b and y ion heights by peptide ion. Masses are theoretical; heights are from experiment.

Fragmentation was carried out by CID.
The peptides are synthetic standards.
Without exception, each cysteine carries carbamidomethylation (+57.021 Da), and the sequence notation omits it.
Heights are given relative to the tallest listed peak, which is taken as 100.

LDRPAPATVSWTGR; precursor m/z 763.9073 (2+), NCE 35
```
mz=229.118 int=1 b2
mz=232.140 int=1 y2
mz=333.188 int=1 y3
mz=361.203 int=1 b7++
mz=385.219 int=10 b3
mz=439.230 int=1 y8++
mz=482.272 int=1 b4
mz=487.756 int=2 y9++
mz=519.267 int=1 y4
mz=523.275 int=1 y10++
mz=553.309 int=2 b5
mz=597.817 int=1 b11++
mz=606.299 int=3 y5
mz=648.341 int=1 b12++
mz=649.852 int=100 y12++
mz=650.362 int=100 b6
mz=705.368 int=2 y6
mz=707.365 int=1 y13++
mz=721.399 int=1 b7
mz=806.416 int=2 y7
mz=822.447 int=1 b8
mz=877.453 int=1 y8
mz=921.515 int=3 b9
mz=974.505 int=10 y9
mz=1008.547 int=2 b10
mz=1045.542 int=2 y10
mz=1142.595 int=36 y11
mz=1194.627 int=2 b11
mz=1295.674 int=1 b12
mz=1298.696 int=1 y12
mz=1352.696 int=2 b13
mz=1413.723 int=1 y13
```

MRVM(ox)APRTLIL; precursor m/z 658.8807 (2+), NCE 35
```
mz=245.186 int=41 y2
mz=288.149 int=10 b2
mz=303.149 int=3 b5++
mz=308.213 int=1 y5++
mz=358.270 int=2 y3
mz=387.217 int=4 b3
mz=392.258 int=1 y7++
mz=459.318 int=1 y4
mz=480.249 int=7 b8++
mz=515.310 int=2 y9++
mz=534.253 int=5 b4
mz=536.791 int=34 b9++
mz=593.333 int=100 b10++
mz=593.360 int=100 y10++
mz=605.290 int=26 b5
mz=615.419 int=12 y5
mz=702.343 int=1 b6
mz=712.472 int=17 y6
mz=783.509 int=10 y7
mz=858.444 int=1 b7
mz=930.544 int=5 y8
mz=959.491 int=1 b8
mz=1029.613 int=16 y9
mz=1072.575 int=3 b9
mz=1185.659 int=1 b10
mz=1185.714 int=1 y10
```

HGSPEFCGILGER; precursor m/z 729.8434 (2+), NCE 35
```
mz=282.120 int=16 b3
mz=304.162 int=1 y2
mz=328.145 int=1 b6++
mz=361.183 int=6 y3
mz=379.172 int=1 b4
mz=408.161 int=1 b7++
mz=474.267 int=8 y4
mz=476.239 int=1 y8++
mz=493.213 int=1 b9++
mz=508.215 int=3 b5
mz=578.266 int=1 b11++
mz=587.351 int=2 y5
mz=589.287 int=17 y10++
mz=632.803 int=14 y11++
mz=644.373 int=10 y6
mz=655.283 int=9 b6
mz=661.314 int=3 y12++
mz=804.403 int=11 y7
mz=815.314 int=3 b7
mz=872.336 int=2 b8
mz=951.472 int=18 y8
mz=985.420 int=6 b9
mz=1080.514 int=6 y9
mz=1098.504 int=6 b10
mz=1155.525 int=1 b11
mz=1177.567 int=100 y10
mz=1264.599 int=36 y11
mz=1284.568 int=4 b12
mz=1321.620 int=22 y12
```

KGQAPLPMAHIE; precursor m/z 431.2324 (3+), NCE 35
```
mz=148.060 int=7 y1
mz=186.124 int=1 b2
mz=193.113 int=1 b4++
mz=235.124 int=1 y4++
mz=241.640 int=20 b5++
mz=261.145 int=4 y2
mz=298.182 int=14 b6++
mz=314.182 int=1 b3
mz=346.708 int=7 b7++
mz=349.171 int=100 y6++
mz=385.219 int=14 b4
mz=398.203 int=3 y3
mz=412.228 int=3 b8++
mz=447.747 int=1 b9++
mz=454.239 int=1 y8++
mz=469.241 int=5 y4
mz=482.272 int=20 b5
mz=516.276 int=2 b10++
mz=572.818 int=6 b11++
mz=582.298 int=5 y11++
mz=595.356 int=55 b6
mz=600.281 int=6 y5
mz=692.409 int=1 b7
mz=697.334 int=44 y6
mz=810.418 int=1 y7
mz=823.449 int=1 b8
mz=907.471 int=1 y8
mz=978.508 int=1 y9
```

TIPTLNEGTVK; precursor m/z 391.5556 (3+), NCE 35
```
mz=147.113 int=2 y1
mz=174.118 int=1 y3++
mz=215.139 int=59 b2
mz=246.181 int=1 y2
mz=267.150 int=1 y5++
mz=312.192 int=4 b3
mz=324.172 int=7 y6++
mz=347.229 int=3 y3
mz=404.250 int=6 y4
mz=413.239 int=3 b4
mz=479.764 int=100 y9++
mz=526.324 int=5 b5
mz=533.293 int=5 y5
mz=536.306 int=2 y10++
mz=640.366 int=3 b6
mz=647.336 int=2 y6
mz=769.409 int=1 b7
mz=826.430 int=1 b8
mz=861.468 int=1 y8
mz=927.478 int=1 b9
```

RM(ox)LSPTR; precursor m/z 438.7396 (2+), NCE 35
```
mz=175.119 int=100 y1
mz=252.634 int=4 b4++
mz=276.167 int=12 y2
mz=287.171 int=9 y5++
mz=301.160 int=2 b5++
mz=304.144 int=8 b2
mz=351.684 int=16 b6++
mz=360.689 int=33 y6++
mz=373.219 int=26 y3
mz=417.228 int=61 b3
mz=460.251 int=10 y4
mz=504.260 int=44 b4
mz=573.336 int=41 y5
mz=601.313 int=7 b5
mz=702.360 int=89 b6
mz=720.371 int=45 y6
```

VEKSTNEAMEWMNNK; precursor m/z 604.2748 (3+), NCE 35
```
mz=179.110 int=1 b3++
mz=188.103 int=1 y3++
mz=229.118 int=11 b2
mz=261.156 int=13 y2
mz=273.150 int=1 b5++
mz=330.172 int=4 b6++
mz=346.663 int=14 y5++
mz=357.213 int=9 b3
mz=375.199 int=41 y3
mz=394.693 int=8 b7++
mz=411.184 int=9 y6++
mz=430.211 int=46 b8++
mz=444.245 int=4 b4
mz=476.704 int=33 y7++
mz=495.732 int=44 b9++
mz=506.239 int=61 y4
mz=512.223 int=15 y8++
mz=545.293 int=4 b5
mz=560.253 int=100 b10++
mz=576.744 int=31 y9++
mz=633.766 int=3 y10++
mz=653.293 int=45 b11++
mz=659.336 int=8 b6
mz=684.290 int=4 y11++
mz=692.318 int=97 y5
mz=718.813 int=16 b12++
mz=727.806 int=8 y12++
mz=775.834 int=14 b13++
mz=788.378 int=16 b7
mz=791.853 int=22 y13++
mz=821.361 int=71 y6
mz=832.856 int=15 b14++
mz=856.374 int=8 y14++
mz=859.416 int=33 b8
mz=952.402 int=37 y7
mz=990.456 int=16 b9
mz=1023.439 int=8 y8
mz=1119.499 int=9 b10
mz=1152.481 int=1 y9
mz=1305.578 int=1 b11
mz=1550.661 int=1 b13
```

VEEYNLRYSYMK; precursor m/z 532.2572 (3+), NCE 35
```
mz=229.118 int=6 b2
mz=264.628 int=1 y4++
mz=278.153 int=1 y2
mz=346.160 int=1 y5++
mz=358.161 int=1 b3
mz=424.210 int=1 y6++
mz=441.217 int=1 y3
mz=452.730 int=1 b7++
mz=480.752 int=1 y7++
mz=521.224 int=1 b4
mz=528.249 int=1 y4
mz=537.774 int=1 y8++
mz=577.777 int=1 b9++
mz=619.305 int=6 y9++
mz=635.267 int=1 b5
mz=659.309 int=1 b10++
mz=683.827 int=100 y10++
mz=691.312 int=1 y5
mz=724.829 int=1 b11++
mz=748.348 int=36 y11++
mz=748.351 int=36 b6
mz=847.413 int=1 y6
mz=904.452 int=1 b7
mz=960.497 int=1 y7
mz=1074.540 int=1 y8
mz=1154.548 int=1 b9
mz=1317.611 int=1 b10
```

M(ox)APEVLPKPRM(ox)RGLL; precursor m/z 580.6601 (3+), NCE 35
```
mz=219.080 int=8 b2
mz=245.186 int=1 y2
mz=302.207 int=1 y3
mz=303.176 int=1 y5++
mz=316.133 int=1 b3
mz=381.226 int=1 y6++
mz=429.753 int=1 y7++
mz=441.741 int=1 b8++
mz=445.175 int=1 b4
mz=458.309 int=1 y4
mz=490.268 int=1 b9++
mz=493.800 int=1 y8++
mz=542.326 int=6 y9++
mz=544.244 int=5 b5
mz=568.318 int=1 b10++
mz=598.868 int=4 y10++
mz=648.403 int=8 y11++
mz=657.328 int=1 b6
mz=712.924 int=5 y12++
mz=748.397 int=1 b13++
mz=754.380 int=1 b7
mz=761.445 int=100 y6
mz=761.450 int=100 y13++
mz=796.969 int=5 y14++
mz=858.498 int=1 y7
mz=882.475 int=1 b8
mz=979.528 int=1 b9
mz=986.593 int=1 y8
mz=1083.646 int=1 y9
mz=1196.730 int=1 y10
```

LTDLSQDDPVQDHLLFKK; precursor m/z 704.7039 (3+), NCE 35
```
mz=215.139 int=4 b2
mz=268.184 int=1 y4++
mz=275.208 int=1 y2
mz=330.166 int=15 b3
mz=393.255 int=6 y6++
mz=422.276 int=2 y3
mz=443.250 int=9 b4
mz=514.798 int=1 y8++
mz=530.282 int=4 b5
mz=535.360 int=2 y4
mz=564.332 int=1 y9++
mz=612.859 int=49 y10++
mz=648.444 int=4 y5
mz=658.341 int=5 b6
mz=670.372 int=19 y11++
mz=727.886 int=16 y12++
mz=773.368 int=3 b7
mz=785.503 int=7 y6
mz=789.376 int=2 b14++
mz=791.915 int=15 y13++
mz=835.431 int=90 y14++
mz=888.395 int=12 b8
mz=891.973 int=26 y15++
mz=900.530 int=3 y7
mz=919.452 int=1 b16++
mz=949.486 int=100 y16++
mz=983.499 int=2 b17++
mz=985.447 int=1 b9
mz=1000.010 int=19 y17++
mz=1028.589 int=1 y8
mz=1084.516 int=2 b10
mz=1127.657 int=1 y9
mz=1224.710 int=4 y10
mz=1327.601 int=1 b12
mz=1339.737 int=1 y11
mz=1690.828 int=1 b15
```